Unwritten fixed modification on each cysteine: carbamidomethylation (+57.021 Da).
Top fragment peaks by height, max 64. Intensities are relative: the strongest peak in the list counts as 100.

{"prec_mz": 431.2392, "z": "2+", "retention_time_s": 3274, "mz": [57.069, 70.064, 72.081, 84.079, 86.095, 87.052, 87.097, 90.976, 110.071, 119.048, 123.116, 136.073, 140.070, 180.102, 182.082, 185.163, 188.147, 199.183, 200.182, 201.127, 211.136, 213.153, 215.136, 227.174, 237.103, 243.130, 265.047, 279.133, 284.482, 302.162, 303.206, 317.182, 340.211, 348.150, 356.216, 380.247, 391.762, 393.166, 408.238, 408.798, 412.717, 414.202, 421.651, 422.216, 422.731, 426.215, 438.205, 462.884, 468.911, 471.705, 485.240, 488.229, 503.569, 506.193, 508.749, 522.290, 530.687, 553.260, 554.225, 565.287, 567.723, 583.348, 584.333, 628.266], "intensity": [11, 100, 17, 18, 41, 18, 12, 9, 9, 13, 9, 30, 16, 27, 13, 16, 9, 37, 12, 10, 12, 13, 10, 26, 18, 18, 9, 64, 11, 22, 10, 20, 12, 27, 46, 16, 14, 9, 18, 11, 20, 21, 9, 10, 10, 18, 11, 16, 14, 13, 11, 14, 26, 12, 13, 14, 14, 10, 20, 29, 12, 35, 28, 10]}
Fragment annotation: 182.082: y1, 279.133: y2, 227.174: b2, 356.216: b3, 583.348: b5, 199.183: a2, 70.064: immonium P, 86.095: immonium L/I, 136.073: immonium Y
Peptide: IIEINPY (good)
Formula: C41H64N8O12
Calculated mass: 860.4644 Da
Error: -0.6 ppm
Share of listed intensity explained: 33%
Cleavages seen: 4 of 6
Source protein: Proteasome subunit beta (L484_005460, W9S0E7)
Neutral mass: 860.464 Da

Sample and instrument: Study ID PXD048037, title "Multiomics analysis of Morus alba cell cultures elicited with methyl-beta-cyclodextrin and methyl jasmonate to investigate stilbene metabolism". The biological source of the sample is Morus alba. Conditions of this sample: material: suspension culture cells; extract: total protein, phenol extraction, tryptic digest. Proteins were cut into peptides with trypsin. Acquisition details: instrument 6550 iFunnel Q-TOF LC/MS, fragmentation CID.